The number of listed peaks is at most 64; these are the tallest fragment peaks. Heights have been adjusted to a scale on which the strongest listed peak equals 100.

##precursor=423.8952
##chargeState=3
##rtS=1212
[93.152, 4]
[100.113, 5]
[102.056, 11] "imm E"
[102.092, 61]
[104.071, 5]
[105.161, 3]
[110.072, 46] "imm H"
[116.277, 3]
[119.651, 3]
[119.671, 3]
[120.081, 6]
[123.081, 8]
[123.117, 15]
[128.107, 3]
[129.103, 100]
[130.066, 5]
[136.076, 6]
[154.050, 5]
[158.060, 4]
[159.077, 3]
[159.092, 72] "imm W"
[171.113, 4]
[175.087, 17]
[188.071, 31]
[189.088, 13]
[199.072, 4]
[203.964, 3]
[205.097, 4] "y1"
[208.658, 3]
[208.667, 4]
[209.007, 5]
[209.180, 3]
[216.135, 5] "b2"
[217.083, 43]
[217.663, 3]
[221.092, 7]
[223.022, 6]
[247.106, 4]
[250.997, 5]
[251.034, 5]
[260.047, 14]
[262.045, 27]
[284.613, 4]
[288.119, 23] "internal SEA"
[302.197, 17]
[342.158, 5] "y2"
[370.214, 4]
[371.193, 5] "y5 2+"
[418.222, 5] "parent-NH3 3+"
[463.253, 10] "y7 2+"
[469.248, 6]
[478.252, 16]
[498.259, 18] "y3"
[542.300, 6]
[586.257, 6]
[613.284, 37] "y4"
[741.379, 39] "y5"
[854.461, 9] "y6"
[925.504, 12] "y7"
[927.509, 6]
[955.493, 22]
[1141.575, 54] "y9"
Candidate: KSEALKDRHW [0.99]
Modified residues: none
Formula: C56H88N18O16
Monoisotopic mass: 1268.6626 Da
Precursor mass error: +0.9 ppm
Bonds covered: 9 of 9
Taxon: Homo sapiens

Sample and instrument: The origin of the sample is Homo sapiens. Sample conditions: material: ovarian tumor tissue; clinical group: high-grade serous ovarian carcinoma; extract: MHC class I immunoprecipitated peptides (W6/32). Take into account that no protease digestion was applied to these peptides. Acquisition instrument: Q Exactive HF.